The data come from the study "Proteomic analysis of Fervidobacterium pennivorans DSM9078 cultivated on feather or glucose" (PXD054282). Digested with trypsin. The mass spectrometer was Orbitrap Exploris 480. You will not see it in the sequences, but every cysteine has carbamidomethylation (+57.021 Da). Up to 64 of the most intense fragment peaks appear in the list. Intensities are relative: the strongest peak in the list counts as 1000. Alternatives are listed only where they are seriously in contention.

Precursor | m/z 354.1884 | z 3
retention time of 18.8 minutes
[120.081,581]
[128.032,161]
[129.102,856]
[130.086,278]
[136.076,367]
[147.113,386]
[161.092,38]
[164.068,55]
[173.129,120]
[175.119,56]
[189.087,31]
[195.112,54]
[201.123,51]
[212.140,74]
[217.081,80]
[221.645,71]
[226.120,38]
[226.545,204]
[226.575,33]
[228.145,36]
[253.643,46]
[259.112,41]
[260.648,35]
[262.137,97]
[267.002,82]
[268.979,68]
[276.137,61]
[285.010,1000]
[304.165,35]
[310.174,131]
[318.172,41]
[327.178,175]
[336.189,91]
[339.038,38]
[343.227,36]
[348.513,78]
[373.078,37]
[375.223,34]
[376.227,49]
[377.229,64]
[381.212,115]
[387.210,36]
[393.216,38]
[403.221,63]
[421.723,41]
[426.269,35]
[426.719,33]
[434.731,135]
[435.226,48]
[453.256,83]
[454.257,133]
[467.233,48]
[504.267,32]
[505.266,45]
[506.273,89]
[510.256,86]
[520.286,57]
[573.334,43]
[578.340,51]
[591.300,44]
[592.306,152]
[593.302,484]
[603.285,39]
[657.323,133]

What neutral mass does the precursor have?
Result 1059.543 Da; calc: (m/z − 1.00728) × 3.

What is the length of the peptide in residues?
8 residues in total.

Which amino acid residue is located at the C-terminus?
Lysine, i.e. K.

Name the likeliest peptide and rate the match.
KM(+15.99)KFEAYK
Probability: 99%

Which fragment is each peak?
147.113 = y1, 310.174 = y2, 381.212 = y3, 510.256 = y4, 657.323 = y5, 393.216 = y6²⁺, 276.137 = b2, 129.102 = y1-H2O, 130.086 = y1-NH3, 212.140 = b2-CH4SO, 259.112 = b2-NH3, 387.210 = b3-NH3, 348.513 = prec-NH3³⁺, 120.081 = imm(F), 136.076 = imm(Y)